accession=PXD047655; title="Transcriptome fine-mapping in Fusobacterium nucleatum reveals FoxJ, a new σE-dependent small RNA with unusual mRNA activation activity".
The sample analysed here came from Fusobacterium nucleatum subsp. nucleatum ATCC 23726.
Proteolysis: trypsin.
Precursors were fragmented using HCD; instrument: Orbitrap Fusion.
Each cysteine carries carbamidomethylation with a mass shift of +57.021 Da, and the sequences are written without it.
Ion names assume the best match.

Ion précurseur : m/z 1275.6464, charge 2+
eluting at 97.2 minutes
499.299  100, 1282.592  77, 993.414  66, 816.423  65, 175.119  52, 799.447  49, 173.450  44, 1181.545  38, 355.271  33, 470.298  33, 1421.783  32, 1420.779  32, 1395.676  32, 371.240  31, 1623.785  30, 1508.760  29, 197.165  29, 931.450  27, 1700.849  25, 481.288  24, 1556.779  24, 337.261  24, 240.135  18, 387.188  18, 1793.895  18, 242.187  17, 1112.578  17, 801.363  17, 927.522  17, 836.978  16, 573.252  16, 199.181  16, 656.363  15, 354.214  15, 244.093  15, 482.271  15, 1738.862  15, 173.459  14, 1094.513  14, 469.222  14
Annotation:
| m/z | ion |
|---|---|
| 175.12 | y1 +R |
| 371.24 | y3 +PV |
| 499.30 | y4 +Q |
| 816.42 | y7 +TTD |
| 931.45 | y8 +D |
| 1094.51 | y9 +Y |
| 1181.55 | y10 +S |
| 1282.59 | y11 +T |
| 1395.68 | y12 +I |
| 1508.76 | y13 +L |
| 1623.79 | y14 +D |
| 1793.90 | y16 +GI |
| 242.19 | b2 +KL |
| 355.27 | b3 +I |
| 470.30 | b4 +D |
| 656.36 | b6 +GE |
| 927.52 | b9 +TGI |
| 354.21 | y3-NH3 |
| 481.29 | y4-H2O |
| 482.27 | y4-NH3 |
| 337.26 | b3-H2O |
| 244.09 | DQ internal |
| 387.19 | TGID internal |
Rank 1: KLIDGETGIDLITSYDTTDQPVR
Estimated confidence: high
Mods: none
Calculated monoisotopic mass: 2549.2861 Da
Bond coverage: 16 of 22
Protein: 3-oxoacyl-[acyl-carrier-protein] synthase 2 (fabF, D5RC74)
Order not shown by the fragments: K1-L2, G5-E6, G8-I9, T17-D19, P21-V22